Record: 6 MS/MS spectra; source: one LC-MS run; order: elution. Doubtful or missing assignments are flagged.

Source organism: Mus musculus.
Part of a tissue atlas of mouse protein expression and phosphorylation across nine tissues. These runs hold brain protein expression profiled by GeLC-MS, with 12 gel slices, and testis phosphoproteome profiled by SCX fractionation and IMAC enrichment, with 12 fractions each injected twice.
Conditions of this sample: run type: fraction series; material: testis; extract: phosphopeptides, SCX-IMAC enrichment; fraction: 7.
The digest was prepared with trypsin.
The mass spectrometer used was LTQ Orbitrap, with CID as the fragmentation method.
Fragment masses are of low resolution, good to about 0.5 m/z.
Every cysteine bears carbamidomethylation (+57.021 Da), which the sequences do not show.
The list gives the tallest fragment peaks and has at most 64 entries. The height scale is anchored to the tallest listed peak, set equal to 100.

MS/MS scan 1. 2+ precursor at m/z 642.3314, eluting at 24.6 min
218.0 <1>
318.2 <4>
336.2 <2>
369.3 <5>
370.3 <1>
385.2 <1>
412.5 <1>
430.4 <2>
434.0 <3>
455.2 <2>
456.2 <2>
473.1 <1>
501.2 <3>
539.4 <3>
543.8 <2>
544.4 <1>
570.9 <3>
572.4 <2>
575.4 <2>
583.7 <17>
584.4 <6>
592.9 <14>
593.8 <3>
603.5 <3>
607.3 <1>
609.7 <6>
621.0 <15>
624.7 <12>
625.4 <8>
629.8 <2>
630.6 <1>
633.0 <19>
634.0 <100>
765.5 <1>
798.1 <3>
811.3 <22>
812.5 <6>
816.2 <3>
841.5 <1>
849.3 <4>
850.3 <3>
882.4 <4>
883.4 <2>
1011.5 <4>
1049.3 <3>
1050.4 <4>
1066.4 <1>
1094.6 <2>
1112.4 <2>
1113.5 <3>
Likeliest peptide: [Carbamyl]-KTEAPAAAGPEAK
Match confidence: 90%
Mods: carbamylation on the N-terminus
Monoisotopic mass: 1282.6517 Da
Matched intensity: 24%
Organism: Mus musculus
Labelled peaks:
218.0 <1> "?"
318.2 <4> "?"
336.2 <2> "?"
369.3 <5> "?"
370.3 <1> "?"
385.2 <1> "?"
412.5 <1> "?"
430.4 <2> "?"
434.0 <3> "?"
455.2 <2> "?"
456.2 <2> "?"
473.1 <1> "?"
501.2 <3> "y5"
539.4 <3> "?"
543.8 <2> "?"
544.4 <1> "?"
570.9 <3> "?"
572.4 <2> "y6"
575.4 <2> "?"
583.7 <17> "?"
584.4 <6> "?"
592.9 <14> "?"
593.8 <3> "?"
603.5 <3> "?"
607.3 <1> "?"
609.7 <6> "?"
621.0 <15> "?"
624.7 <12> "?"
625.4 <8> "y7-H2O"
629.8 <2> "?"
630.6 <1> "?"
633.0 <19> "precursor-H2O^2"
634.0 <100> "?"
765.5 <1> "?"
798.1 <3> "?"
811.3 <22> "y9"
812.5 <6> "y9 13C"
816.2 <3> "?"
841.5 <1> "?"
849.3 <4> "?"
850.3 <3> "?"
882.4 <4> "y10"
883.4 <2> "y10 13C"
1011.5 <4> "y11"
1049.3 <3> "?"
1050.4 <4> "?"
1066.4 <1> "b11"
1094.6 <2> "y12-H2O"
1112.4 <2> "y12"
1113.5 <3> "?"

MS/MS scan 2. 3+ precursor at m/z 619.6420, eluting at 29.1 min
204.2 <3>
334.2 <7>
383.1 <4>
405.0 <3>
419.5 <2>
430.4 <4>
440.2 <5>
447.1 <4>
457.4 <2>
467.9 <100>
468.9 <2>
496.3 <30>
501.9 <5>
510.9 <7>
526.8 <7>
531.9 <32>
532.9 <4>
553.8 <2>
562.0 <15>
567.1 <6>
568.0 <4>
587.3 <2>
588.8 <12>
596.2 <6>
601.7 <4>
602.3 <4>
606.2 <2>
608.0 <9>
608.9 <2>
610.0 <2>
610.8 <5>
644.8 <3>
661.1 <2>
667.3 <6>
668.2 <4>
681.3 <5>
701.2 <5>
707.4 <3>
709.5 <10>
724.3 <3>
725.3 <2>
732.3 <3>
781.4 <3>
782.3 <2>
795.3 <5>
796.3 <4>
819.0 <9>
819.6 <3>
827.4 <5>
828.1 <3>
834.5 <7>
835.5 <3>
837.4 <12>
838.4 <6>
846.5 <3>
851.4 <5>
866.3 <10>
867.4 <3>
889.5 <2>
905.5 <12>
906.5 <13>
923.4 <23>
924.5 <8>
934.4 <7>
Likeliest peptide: VGP[Oxidation]P[Oxidation]GPSGNAGPP[Oxidation]GPP[Oxidation]GPVGK
Match confidence: 60%
Other candidates: VGPP[Oxidation]GP[Oxidation]SGNAGPP[Oxidation]GPP[Oxidation]GPVGK 5%
The fragments leave the site open.
Labelled peaks for the first candidate:
204.2 <3> "?"
334.2 <7> "?"
383.1 <4> "b4"
405.0 <3> "?"
419.5 <2> "?"
430.4 <4> "?"
440.2 <5> "?"
447.1 <4> "?"
457.4 <2> "?"
467.9 <100> "y10^2"
468.9 <2> "?"
496.3 <30> "y11^2"
501.9 <5> "?"
510.9 <7> "?"
526.8 <7> "?"
531.9 <32> "y12^2"
532.9 <4> "?"
553.8 <2> "?"
562.0 <15> "?"
567.1 <6> "?"
568.0 <4> "?"
587.3 <2> "?"
588.8 <12> "y13^2"
596.2 <6> "?"
601.7 <4> "?"
602.3 <4> "?"
606.2 <2> "b7-H2O"
608.0 <9> "?"
608.9 <2> "?"
610.0 <2> "?"
610.8 <5> "?"
644.8 <3> "?"
661.1 <2> "?"
667.3 <6> "y7"
668.2 <4> "?"
681.3 <5> "b8"
701.2 <5> "?"
707.4 <3> "?"
709.5 <10> "y16^2"
724.3 <3> "y8"
725.3 <2> "?"
732.3 <3> "?"
781.4 <3> "?"
782.3 <2> "?"
795.3 <5> "b9"
796.3 <4> "?"
819.0 <9> "?"
819.6 <3> "?"
827.4 <5> "?"
828.1 <3> "?"
834.5 <7> "?"
835.5 <3> "?"
837.4 <12> "y9"
838.4 <6> "y9 13C"
846.5 <3> "?"
851.4 <5> "?"
866.3 <10> "b10"
867.4 <3> "b10 13C"
889.5 <2> "?"
905.5 <12> "?"
906.5 <13> "?"
923.4 <23> "b11"
924.5 <8> "b11 13C"
934.4 <7> "y10"

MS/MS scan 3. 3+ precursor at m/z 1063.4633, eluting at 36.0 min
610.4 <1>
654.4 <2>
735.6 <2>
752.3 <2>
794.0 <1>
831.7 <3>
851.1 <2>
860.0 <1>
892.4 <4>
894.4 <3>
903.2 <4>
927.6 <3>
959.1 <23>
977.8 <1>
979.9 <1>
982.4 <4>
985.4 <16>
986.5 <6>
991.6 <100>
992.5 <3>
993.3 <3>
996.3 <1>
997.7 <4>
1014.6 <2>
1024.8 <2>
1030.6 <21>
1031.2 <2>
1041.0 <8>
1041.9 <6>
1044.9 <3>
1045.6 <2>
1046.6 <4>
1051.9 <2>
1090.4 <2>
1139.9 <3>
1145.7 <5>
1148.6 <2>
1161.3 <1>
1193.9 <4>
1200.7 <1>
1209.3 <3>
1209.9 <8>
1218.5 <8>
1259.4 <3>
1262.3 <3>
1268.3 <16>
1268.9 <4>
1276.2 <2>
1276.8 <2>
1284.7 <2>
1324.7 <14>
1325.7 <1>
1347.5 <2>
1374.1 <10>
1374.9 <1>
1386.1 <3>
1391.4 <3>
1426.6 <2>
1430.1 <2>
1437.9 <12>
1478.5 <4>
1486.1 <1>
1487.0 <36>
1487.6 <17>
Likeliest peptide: SQPQVLVEQSQSASGRDS[Phospho]DTDVEEESSGR via the M+1 peak
Match confidence: 45%
Other candidates: SQPQVLVEQSQSASGRDSDT[Phospho]DVEEESSGR via the M+1 peak 25%; SQPQVLVEQSQSAS[Phospho]GRDSDTDVEEESSGR via the M+1 peak 20%
The fragments leave the site open.
Organism: Mus musculus
Labelled peaks for the first candidate:
610.4 <1> "?"
654.4 <2> "?"
735.6 <2> "?"
752.3 <2> "?"
794.0 <1> "?"
831.7 <3> "?"
851.1 <2> "?"
860.0 <1> "?"
892.4 <4> "y8"
894.4 <3> "?"
903.2 <4> "?"
927.6 <3> "?"
959.1 <23> "y26^3 or y27-H3PO4^3"
977.8 <1> "?"
979.9 <1> "?"
982.4 <4> "y18^2"
985.4 <16> "y27-H2O^3"
986.5 <6> "?"
991.6 <100> "b19-H3PO4^2 or y27^3"
992.5 <3> "?"
993.3 <3> "?"
996.3 <1> "?"
997.7 <4> "?"
1014.6 <2> "?"
1024.8 <2> "?"
1030.6 <21> "precursor-H3PO4^3"
1031.2 <2> "?"
1041.0 <8> "?"
1041.9 <6> "?"
1044.9 <3> "?"
1045.6 <2> "?"
1046.6 <4> "y19^2"
1051.9 <2> "?"
1090.4 <2> "?"
1139.9 <3> "?"
1145.7 <5> "?"
1148.6 <2> "b21^2"
1161.3 <1> "?"
1193.9 <4> "?"
1200.7 <1> "?"
1209.3 <3> "?"
1209.9 <8> "?"
1218.5 <8> "y22^2"
1259.4 <3> "?"
1262.3 <3> "?"
1268.3 <16> "y23^2"
1268.9 <4> "?"
1276.2 <2> "?"
1276.8 <2> "?"
1284.7 <2> "?"
1324.7 <14> "y24^2"
1325.7 <1> "?"
1347.5 <2> "?"
1374.1 <10> "y25^2"
1374.9 <1> "?"
1386.1 <3> "b26-H3PO4^2"
1391.4 <3> "?"
1426.6 <2> "?"
1430.1 <2> "?"
1437.9 <12> "y27-H3PO4^2 or y26^2"
1478.5 <4> "?"
1486.1 <1> "?"
1487.0 <36> "y27^2"
1487.6 <17> "y13-H2O"

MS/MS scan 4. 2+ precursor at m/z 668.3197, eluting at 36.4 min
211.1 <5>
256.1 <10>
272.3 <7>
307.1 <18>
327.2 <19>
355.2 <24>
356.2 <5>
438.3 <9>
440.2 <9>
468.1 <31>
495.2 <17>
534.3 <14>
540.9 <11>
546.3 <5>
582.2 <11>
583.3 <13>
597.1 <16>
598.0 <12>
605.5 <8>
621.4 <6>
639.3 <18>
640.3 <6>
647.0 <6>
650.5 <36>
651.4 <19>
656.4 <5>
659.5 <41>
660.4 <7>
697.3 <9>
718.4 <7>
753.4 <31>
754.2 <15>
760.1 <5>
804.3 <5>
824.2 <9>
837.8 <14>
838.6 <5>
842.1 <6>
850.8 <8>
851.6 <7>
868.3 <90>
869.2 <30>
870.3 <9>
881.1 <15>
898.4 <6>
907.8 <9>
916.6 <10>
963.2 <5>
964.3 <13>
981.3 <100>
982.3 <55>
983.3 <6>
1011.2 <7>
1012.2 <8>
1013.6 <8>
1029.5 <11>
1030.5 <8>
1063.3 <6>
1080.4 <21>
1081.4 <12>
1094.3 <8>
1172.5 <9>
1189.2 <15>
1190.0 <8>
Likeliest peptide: AALVIDNGSGMCK
Match confidence: 99%
Mods: only the fixed ones
Monoisotopic mass: 1334.6323 Da
Matched intensity: 66%
Organism: Mus musculus
Labelled peaks:
211.1 <5> "?"
256.1 <10> "b3"
272.3 <7> "?"
307.1 <18> "y2"
327.2 <19> "a4"
355.2 <24> "b4"
356.2 <5> "b4 13C"
438.3 <9> "?"
440.2 <9> "a5"
468.1 <31> "b5"
495.2 <17> "y4"
534.3 <14> "?"
540.9 <11> "y10^2"
546.3 <5> "?"
582.2 <11> "y5"
583.3 <13> "b6"
597.1 <16> "y11^2"
598.0 <12> "?"
605.5 <8> "?"
621.4 <6> "?"
639.3 <18> "y6"
640.3 <6> "y6 13C"
647.0 <6> "?"
650.5 <36> "?"
651.4 <19> "?"
656.4 <5> "?"
659.5 <41> "precursor-H2O^2"
660.4 <7> "?"
697.3 <9> "b7"
718.4 <7> "?"
753.4 <31> "y7"
754.2 <15> "y7 13C"
760.1 <5> "?"
804.3 <5> "?"
824.2 <9> "?"
837.8 <14> "?"
838.6 <5> "?"
842.1 <6> "?"
850.8 <8> "?"
851.6 <7> "?"
868.3 <90> "y8"
869.2 <30> "y8 13C"
870.3 <9> "?"
881.1 <15> "?"
898.4 <6> "b10"
907.8 <9> "?"
916.6 <10> "?"
963.2 <5> "y9-H2O"
964.3 <13> "?"
981.3 <100> "y9"
982.3 <55> "y9 13C"
983.3 <6> "?"
1011.2 <7> "?"
1012.2 <8> "?"
1013.6 <8> "?"
1029.5 <11> "b11"
1030.5 <8> "b11 13C"
1063.3 <6> "?"
1080.4 <21> "y10"
1081.4 <12> "y10 13C"
1094.3 <8> "?"
1172.5 <9> "b12-NH3"
1189.2 <15> "?"
1190.0 <8> "?"

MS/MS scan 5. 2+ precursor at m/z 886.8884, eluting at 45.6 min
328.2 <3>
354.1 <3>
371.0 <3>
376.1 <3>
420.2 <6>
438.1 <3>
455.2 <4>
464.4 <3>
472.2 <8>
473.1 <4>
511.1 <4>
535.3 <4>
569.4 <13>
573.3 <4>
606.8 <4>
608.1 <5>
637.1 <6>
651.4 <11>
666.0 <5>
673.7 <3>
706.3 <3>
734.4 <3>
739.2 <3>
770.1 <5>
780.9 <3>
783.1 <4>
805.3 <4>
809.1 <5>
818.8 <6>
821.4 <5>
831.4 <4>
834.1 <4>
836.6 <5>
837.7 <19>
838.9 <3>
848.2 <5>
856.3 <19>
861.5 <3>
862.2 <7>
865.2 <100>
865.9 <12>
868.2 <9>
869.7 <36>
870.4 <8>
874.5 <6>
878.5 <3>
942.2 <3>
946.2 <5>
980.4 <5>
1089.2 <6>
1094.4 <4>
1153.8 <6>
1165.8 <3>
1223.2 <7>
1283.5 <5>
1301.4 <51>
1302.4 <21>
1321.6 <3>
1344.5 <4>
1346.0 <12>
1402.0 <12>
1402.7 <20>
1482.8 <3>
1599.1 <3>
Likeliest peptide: [Carbamyl]-NNVTPDMMEEMYKK
Match confidence: 35%
Labelled peaks:
328.2 <3> "?"
354.1 <3> "b3-NH3"
371.0 <3> "?"
376.1 <3> "?"
420.2 <6> "y3-H2O"
438.1 <3> "y3"
455.2 <4> "b4-NH3"
464.4 <3> "?"
472.2 <8> "b4"
473.1 <4> "?"
511.1 <4> "?"
535.3 <4> "?"
569.4 <13> "y4 or b5"
573.3 <4> "?"
606.8 <4> "?"
608.1 <5> "?"
637.1 <6> "?"
651.4 <11> "y10^2"
666.0 <5> "?"
673.7 <3> "?"
706.3 <3> "?"
734.4 <3> "?"
739.2 <3> "?"
770.1 <5> "?"
780.9 <3> "?"
783.1 <4> "?"
805.3 <4> "?"
809.1 <5> "?"
818.8 <6> "?"
821.4 <5> "?"
831.4 <4> "?"
834.1 <4> "?"
836.6 <5> "?"
837.7 <19> "?"
838.9 <3> "?"
848.2 <5> "?"
856.3 <19> "?"
861.5 <3> "?"
862.2 <7> "?"
865.2 <100> "?"
865.9 <12> "?"
868.2 <9> "?"
869.7 <36> "?"
870.4 <8> "?"
874.5 <6> "?"
878.5 <3> "?"
942.2 <3> "?"
946.2 <5> "b8"
980.4 <5> "?"
1089.2 <6> "?"
1094.4 <4> "?"
1153.8 <6> "?"
1165.8 <3> "?"
1223.2 <7> "?"
1283.5 <5> "y10-H2O"
1301.4 <51> "y10"
1302.4 <21> "y10 13C"
1321.6 <3> "?"
1344.5 <4> "?"
1346.0 <12> "?"
1402.0 <12> "?"
1402.7 <20> "y11"
1482.8 <3> "?"
1599.1 <3> "?"

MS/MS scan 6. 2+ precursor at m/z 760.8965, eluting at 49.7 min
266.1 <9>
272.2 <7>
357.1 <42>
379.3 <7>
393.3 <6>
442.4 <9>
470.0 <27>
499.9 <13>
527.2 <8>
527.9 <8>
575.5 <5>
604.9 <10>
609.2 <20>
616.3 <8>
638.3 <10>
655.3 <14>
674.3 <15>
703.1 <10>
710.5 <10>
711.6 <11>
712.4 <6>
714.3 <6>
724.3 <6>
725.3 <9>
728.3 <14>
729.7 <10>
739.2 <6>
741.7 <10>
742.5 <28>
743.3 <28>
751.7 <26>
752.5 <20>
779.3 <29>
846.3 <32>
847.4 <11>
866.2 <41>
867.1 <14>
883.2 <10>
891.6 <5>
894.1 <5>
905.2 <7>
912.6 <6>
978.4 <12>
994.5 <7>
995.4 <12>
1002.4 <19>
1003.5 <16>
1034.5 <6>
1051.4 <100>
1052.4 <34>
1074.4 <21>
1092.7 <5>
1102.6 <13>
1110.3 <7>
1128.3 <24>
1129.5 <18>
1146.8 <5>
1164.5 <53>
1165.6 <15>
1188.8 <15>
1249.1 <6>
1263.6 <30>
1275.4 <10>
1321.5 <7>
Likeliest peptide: PCVLGQSGITDFVK
Match confidence: 99%
Mods: only the fixed ones
Monoisotopic mass: 1519.7705 Da
Matched intensity: 57%
Organism: Mus musculus
Labelled peaks:
266.1 <9> "?"
272.2 <7> "?"
357.1 <42> "b3"
379.3 <7> "?"
393.3 <6> "y3"
442.4 <9> "?"
470.0 <27> "b4"
499.9 <13> "?"
527.2 <8> "b5"
527.9 <8> "?"
575.5 <5> "?"
604.9 <10> "?"
609.2 <20> "y5"
616.3 <8> "?"
638.3 <10> "b6-NH3"
655.3 <14> "b6"
674.3 <15> "?"
703.1 <10> "?"
710.5 <10> "?"
711.6 <11> "?"
712.4 <6> "?"
714.3 <6> "a7"
724.3 <6> "b7-H2O"
725.3 <9> "b7-NH3"
728.3 <14> "?"
729.7 <10> "?"
739.2 <6> "?"
741.7 <10> "?"
742.5 <28> "?"
743.3 <28> "?"
751.7 <26> "precursor-H2O^2"
752.5 <20> "?"
779.3 <29> "y7"
846.3 <32> "?"
847.4 <11> "?"
866.2 <41> "y8"
867.1 <14> "y8 13C"
883.2 <10> "?"
891.6 <5> "?"
894.1 <5> "b9-H2O"
905.2 <7> "?"
912.6 <6> "?"
978.4 <12> "?"
994.5 <7> "y9"
995.4 <12> "b10-H2O"
1002.4 <19> "?"
1003.5 <16> "?"
1034.5 <6> "y10-NH3"
1051.4 <100> "y10"
1052.4 <34> "y10 13C"
1074.4 <21> "?"
1092.7 <5> "?"
1102.6 <13> "?"
1110.3 <7> "b11-H2O"
1128.3 <24> "b11"
1129.5 <18> "b11 13C"
1146.8 <5> "?"
1164.5 <53> "y11"
1165.6 <15> "y11 13C"
1188.8 <15> "?"
1249.1 <6> "?"
1263.6 <30> "y12"
1275.4 <10> "b12"
1321.5 <7> "?"